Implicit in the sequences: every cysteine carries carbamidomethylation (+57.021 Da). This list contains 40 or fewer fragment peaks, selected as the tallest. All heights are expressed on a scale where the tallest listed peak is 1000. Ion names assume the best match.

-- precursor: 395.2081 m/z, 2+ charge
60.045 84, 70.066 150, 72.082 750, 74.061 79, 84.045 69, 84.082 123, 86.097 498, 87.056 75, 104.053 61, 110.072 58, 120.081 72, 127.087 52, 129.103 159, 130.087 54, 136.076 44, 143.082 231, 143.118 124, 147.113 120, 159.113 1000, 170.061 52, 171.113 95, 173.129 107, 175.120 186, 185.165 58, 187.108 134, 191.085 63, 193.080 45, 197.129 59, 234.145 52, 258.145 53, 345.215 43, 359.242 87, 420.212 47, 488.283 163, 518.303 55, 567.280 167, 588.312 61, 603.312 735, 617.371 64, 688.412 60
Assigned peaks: none made
Proposed peptides: not identified

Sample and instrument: Material from Enterobacter cloacae was analysed. Experimental condition: strain: ATCC 23355; material: cell lysate; extract: streptavidin enrichment of click-labelled proteins. Proteins were proteolysed with trypsin. Spectra were acquired on Q Exactive Plus. Fragment peaks have been charge-reduced to 1+ wherever their charge could be determined.